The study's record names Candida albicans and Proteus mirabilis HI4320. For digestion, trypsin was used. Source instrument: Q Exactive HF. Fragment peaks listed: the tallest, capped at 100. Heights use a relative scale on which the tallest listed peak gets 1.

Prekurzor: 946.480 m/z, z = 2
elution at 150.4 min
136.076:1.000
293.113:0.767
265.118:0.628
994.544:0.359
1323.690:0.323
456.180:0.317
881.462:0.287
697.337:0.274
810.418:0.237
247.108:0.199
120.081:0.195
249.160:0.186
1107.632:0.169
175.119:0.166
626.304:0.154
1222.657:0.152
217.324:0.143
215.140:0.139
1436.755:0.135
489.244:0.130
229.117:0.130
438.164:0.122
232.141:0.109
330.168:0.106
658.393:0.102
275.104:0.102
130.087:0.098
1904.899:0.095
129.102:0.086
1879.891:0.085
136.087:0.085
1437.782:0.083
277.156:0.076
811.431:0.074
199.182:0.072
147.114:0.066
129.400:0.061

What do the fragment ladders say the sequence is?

A neutral mass of 1890.945 Da follows from the precursor at m/z 946.480 with charge 2+.

From the C-terminus, the y series, with water plus one proton (19.018) as its origin:
y1 175.119: +156.101 = R
y2 232.141: +57.022 = G
y4 489.244: +257.103 = a gap consistent with A + W, or C(+57.02) + P, or E + Q
y5 626.304: +137.060 = H
y6 697.337: +71.033 = A
y7 810.418: +113.081 = L/I
y8 881.462: +71.044 = A
y9 994.544: +113.082 = L/I
y10 1107.632: +113.088 = L/I
y11 1222.657: +115.025 = D
y12 1323.690: +101.033 = T
Last y -> MH+ (whole peptide): 568.26 = residues left unassigned

From the N-terminus, the b series, with one proton (1.007) as its origin:
b2 293.113: +292.106 = a gap consistent with E + Y
b3 456.180: +163.067 = Y

From b 456.180, y 1323.690 and the neutral mass: 113.09 = L/I

That gives [gap 292.106]YLTDLLALAH[gap 257.103]GR; these steps do not settle the rest. Mass does not tell L from I, so L stands for either.

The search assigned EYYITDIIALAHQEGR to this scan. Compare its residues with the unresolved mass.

The gap of 292.106 is EY, calculated 292.106.
The gap of 257.103 is QE, calculated 257.101.
Total: 1890.948 Da calculated, 1890.945 Da from the precursor.

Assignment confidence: 0.99
Interpreted peaks: 136.076 is immonium Y | 175.119 is y1+ | 215.140 is internal IT | 229.117 is internal DI | 232.141 is y2+ | 249.160 is internal YI-CO | 265.118 is a2+ | 275.104 is b2-H2O+ | 277.156 is internal YI | 293.113 is b2+ | 330.168 is internal ITD | 438.164 is b3-H2O+ | 456.180 is b3+ | 489.244 is y4+ | 626.304 is y5+ | 697.337 is y6+ | 810.418 is y7+ | 881.462 is y8+ | 994.544 is y9+ | 1107.632 is y10+ | 1222.657 is y11+ | 1323.690 is y12+